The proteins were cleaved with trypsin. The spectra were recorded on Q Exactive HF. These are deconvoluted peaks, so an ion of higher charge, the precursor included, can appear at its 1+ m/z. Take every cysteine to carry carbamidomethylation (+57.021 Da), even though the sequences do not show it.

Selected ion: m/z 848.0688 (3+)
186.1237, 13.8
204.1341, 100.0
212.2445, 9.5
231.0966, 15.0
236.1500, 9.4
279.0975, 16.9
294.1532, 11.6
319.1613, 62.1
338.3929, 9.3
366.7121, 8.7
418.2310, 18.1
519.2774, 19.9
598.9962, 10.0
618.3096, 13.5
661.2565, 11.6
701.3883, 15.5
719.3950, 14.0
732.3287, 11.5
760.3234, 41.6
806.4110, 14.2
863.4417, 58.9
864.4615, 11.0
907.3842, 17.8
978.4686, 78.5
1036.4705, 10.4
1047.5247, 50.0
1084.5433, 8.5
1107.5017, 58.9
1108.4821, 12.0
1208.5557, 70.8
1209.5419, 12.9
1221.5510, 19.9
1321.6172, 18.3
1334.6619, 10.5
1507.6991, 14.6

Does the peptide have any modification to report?
Yep: deamidation on N22.

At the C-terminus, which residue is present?
K (lysine).

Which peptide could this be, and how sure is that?
  YDSTHGVFKGEITEDGSSLTVN[Deamidated]GK - near certain

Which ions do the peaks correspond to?
204.1341 is y2, 319.1613 is y3, 418.2310 is y4, 519.2774 is y5, 719.3950 is y7, 806.4110 is y8, 863.4417 is y9, 978.4686 is y10, 1107.5017 is y11, 1208.5557 is y12, 1507.6991 is y15, 279.0975 is b2, 661.2565 is b6, 760.3234 is b7, 907.3842 is b8, 1221.5510 is b11, 1334.6619 is b12, 186.1237 is y2-H2O, 701.3883 is y7-H2O, 732.3287 is a7, 231.0966 is internal-TE, 294.1532 is internal-HGV

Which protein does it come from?
Glyceraldehyde-3-phosphate dehydrogenase (BJF96_g223, A0A2J8EG89), residues 49 to 72 (not unique: other genes encoding it, 6).

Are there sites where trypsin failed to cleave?
Missed sites: 1, after K9.